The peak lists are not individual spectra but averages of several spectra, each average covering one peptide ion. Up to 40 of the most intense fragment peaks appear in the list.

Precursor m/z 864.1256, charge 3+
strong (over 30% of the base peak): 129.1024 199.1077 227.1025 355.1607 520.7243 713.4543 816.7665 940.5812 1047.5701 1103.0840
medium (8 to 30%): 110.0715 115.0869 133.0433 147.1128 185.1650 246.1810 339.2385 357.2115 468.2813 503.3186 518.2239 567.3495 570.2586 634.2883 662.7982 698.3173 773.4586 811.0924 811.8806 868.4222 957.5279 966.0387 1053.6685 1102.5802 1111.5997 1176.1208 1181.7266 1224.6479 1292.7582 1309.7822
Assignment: (+43.01)-VPEQYQQEHVQGAINIPLKEVK 0.99
Modifications: carbamylation on the N-terminus; Molecular formula: C115H184N32O36; Monoisotopic mass: 2589.3551 Da; Intensity explained: 79%; Protein: Thiosulfate sulfurtransferase PspE (pspE, P23857); Species: Escherichia coli; Order not fixed by the main ion series: Q6-E8, H9-V10, G12-A13, N15-I16, P17-L18, K19-E20
Marked peaks:
110.0715 Imm-H
115.0869 a1
129.1024 y1-H2O
147.1128 y1
199.1077 internal-PE-CO
227.1025 internal-PE
246.1810 y2
339.2385 internal-PLK
355.1607 internal-PEQ
357.2115 y3-H2O
468.2813 internal-PLKE
503.3186 y4
518.2239 internal-PEQY
567.3495 internal-PLKEV
713.4543 y6
773.4586 y14++
816.7665 y21+++
940.5812 y8
957.5279 y17-NH3++
966.0387 y17++
1047.5701 y18++
1053.6685 y9
1103.0840 y19-NH3++
1111.5997 y19++
1176.1208 y20++
1181.7266 y11
1224.6479 y21++
1292.7582 y12-NH3
1309.7822 y12

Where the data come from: Sample origin: Escherichia coli. The experiment used HCD for fragmentation.